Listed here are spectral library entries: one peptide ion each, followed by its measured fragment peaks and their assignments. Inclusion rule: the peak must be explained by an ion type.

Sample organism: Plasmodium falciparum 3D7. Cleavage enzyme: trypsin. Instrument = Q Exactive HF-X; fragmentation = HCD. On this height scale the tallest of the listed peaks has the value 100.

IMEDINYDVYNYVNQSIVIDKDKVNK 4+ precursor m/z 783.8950
217.138 = 100 = a2
229.120 = 30 = internal-DI
245.132 = 50 = b2
250.119 = 46 = internal-NY-CO
261.157 = 52 = y2
278.115 = 95 = internal-NY
343.162 = 38 = internal-DIN
360.227 = 17 = y3
376.118 = 41 = internal-MED
377.184 = 25 = internal-VYN
393.142 = 24 = internal-NYD
441.182 = 20 = internal-YNY
488.319 = 31 = y4
489.202 = 71 = b4
492.209 = 22 = internal-NYDV
505.241 = 11 = internal-YVNQ
540.252 = 10 = internal-VYNY
574.290 = 30 = a5
602.294 = 41 = b5
629.875 = 14 = y11(2+)
716.330 = 41 = b6
731.439 = 42 = y6
750.924 = 67 = y13(2+)
800.461 = 60 = y14(2+)
846.474 = 46 = y7
881.991 = 51 = y15(2+)
930.504 = 31 = y16-NH3(2+)
939.015 = 54 = y16(2+)
939.513 = 77 = y16(2+) iso1
959.561 = 59 = y8
994.423 = 81 = b8
1020.540 = 84 = y17(2+)
1058.631 = 70 = y9
1093.486 = 40 = b9
1119.072 = 15 = y19-NH3(2+)
1171.691 = 29 = y10
1209.135 = 11 = y20(2+)
1258.761 = 36 = y11
1369.781 = 10 = y12-NH3
1370.597 = 10 = b11
1386.772 = 12 = y12
1500.851 = 50 = y13
Confidence in the match: 0.99